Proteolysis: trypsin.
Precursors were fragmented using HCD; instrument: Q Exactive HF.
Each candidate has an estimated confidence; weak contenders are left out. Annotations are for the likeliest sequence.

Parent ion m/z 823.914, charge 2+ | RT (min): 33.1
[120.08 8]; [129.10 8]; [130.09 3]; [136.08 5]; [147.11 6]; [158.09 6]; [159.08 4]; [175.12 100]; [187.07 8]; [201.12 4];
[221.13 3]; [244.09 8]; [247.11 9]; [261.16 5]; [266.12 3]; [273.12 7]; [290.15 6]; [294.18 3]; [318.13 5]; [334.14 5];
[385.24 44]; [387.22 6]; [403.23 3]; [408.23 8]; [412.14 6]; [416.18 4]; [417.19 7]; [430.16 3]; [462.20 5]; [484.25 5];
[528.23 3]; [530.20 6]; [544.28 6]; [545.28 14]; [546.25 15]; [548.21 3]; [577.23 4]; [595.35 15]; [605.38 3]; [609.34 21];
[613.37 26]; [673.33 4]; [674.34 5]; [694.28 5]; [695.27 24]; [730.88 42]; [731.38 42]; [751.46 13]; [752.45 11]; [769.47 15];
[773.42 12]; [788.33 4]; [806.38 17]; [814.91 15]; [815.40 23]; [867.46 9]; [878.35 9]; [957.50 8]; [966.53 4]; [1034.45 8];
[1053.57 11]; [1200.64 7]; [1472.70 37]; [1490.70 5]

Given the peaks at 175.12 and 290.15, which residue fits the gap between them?
Spacing 115.03 -> aspartate (D), residue mass 115.03.

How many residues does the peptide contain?
Peptide length = 15 residues.

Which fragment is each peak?
y1 = 175.12, y2 = 290.15, y3 = 403.23, y5 = 613.37, y6 = 769.47, y10²⁺ = 609.34, y13²⁺ = 730.88, b2 = 187.07, b3 = 244.09, b5 = 430.16, b6 = 577.23, b9 = 878.35, b10 = 1034.45, b14 = 1472.70, y1-NH3 = 158.09, y2-NH3 = 273.12, y5-H2O = 595.35, y6-H2O = 751.46, y7-NH3 = 867.46, y8-NH3 = 966.53, y9-NH3 = 1053.57, y10-NH3 = 1200.64, b5-H2O = 412.14, a2 = 159.08, precursor-H2O²⁺ = 814.91, precursor-NH3²⁺ = 815.40, GEF internal = 334.14, imm(F) = 120.08, y13²⁺ M+1 = 731.38

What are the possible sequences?
#1 GEGGEFSVDRPIIDR (confidence 99%)

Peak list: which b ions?
b2, b3, b5, b6, b9, b10 and b14.